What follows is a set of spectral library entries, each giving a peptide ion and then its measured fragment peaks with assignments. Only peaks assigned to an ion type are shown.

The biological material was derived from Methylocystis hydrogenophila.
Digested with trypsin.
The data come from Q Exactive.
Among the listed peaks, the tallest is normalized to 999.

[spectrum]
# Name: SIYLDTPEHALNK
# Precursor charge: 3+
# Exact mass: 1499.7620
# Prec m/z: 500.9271
(110.072 133) = immonium H
(129.102 80) = y1-H2O
(130.086 29) = y1-NH3
(136.076 672) = immonium Y
(147.113 55) = y1
(173.129 999) = a2
(189.087 36) = int. DT-CO
(201.123 178) = b2
(209.105 52) = int. HA
(217.082 49) = int. DT
(229.118 65) = int. LD
(249.160 395) = int. IY-CO
(261.155 50) = y2
(277.155 110) = int. IY
(392.181 63) = int. YLD
(404.720 158) = y7++
(435.197 30) = int. PEHA
(445.278 41) = y4
(455.243 99) = y8++
(493.229 26) = int. YLDT
(503.750 46) = y9-H2O++
(512.757 82) = y9++
(548.287 29) = int. PEHAL
(560.293 36) = y10-H2O++
(569.298 78) = y10++
(582.336 61) = y5
(650.828 68) = y11++
(711.375 27) = y6
(808.430 253) = y7
(909.480 79) = y8
(1024.505 194) = y9
(1137.589 28) = y10
Reliability: 0.99

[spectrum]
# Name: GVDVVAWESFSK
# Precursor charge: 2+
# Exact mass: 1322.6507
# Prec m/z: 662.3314
(102.055 32) = immonium E
(120.081 999) = immonium F
(129.102 264) = a2
(130.087 26) = y1-NH3
(143.118 55) = int. VA-CO
(147.113 61) = y1
(157.097 140) = b2
(159.092 51) = immonium W
(171.113 56) = int. VA
(187.108 94) = int. VD-CO
(215.103 62) = int. VD
(234.145 41) = y2
(272.124 297) = b3
(314.171 27) = int. VDV
(343.198 87) = a4
(371.192 112) = b4
(381.214 39) = y3
(468.246 92) = y4
(597.284 93) = y5
(783.367 125) = y6
(854.404 261) = y7
(953.473 202) = y8
(1052.538 27) = y9
(1167.566 80) = y10
Reliability: 0.99

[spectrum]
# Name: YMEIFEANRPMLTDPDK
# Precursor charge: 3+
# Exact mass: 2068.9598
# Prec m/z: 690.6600
(147.113 116) = y1
(187.144 27) = int. LT-CO
(197.129 43) = int. LT-H2O
(213.087 79) = int. DP
(215.139 277) = int. LT
(244.130 95) = y2-H2O
(261.090 94) = int. ME
(262.140 174) = y2
(267.116 614) = a2
(277.119 33) = int. FE
(295.111 240) = b2
(341.182 216) = y3-H2O
(359.193 999) = y3
(374.172 30) = int. MEI
(424.154 224) = b3
(629.316 49) = y11++
(693.838 59) = y12++
(767.372 160) = y13++
(819.399 95) = y7
(823.914 105) = y14++
(879.437 31) = y15-H2O++
(888.435 171) = y15++
(916.447 41) = y8
(953.955 53) = y16++
(1257.630 25) = y11
(1533.737 27) = y13
Reliability: 0.99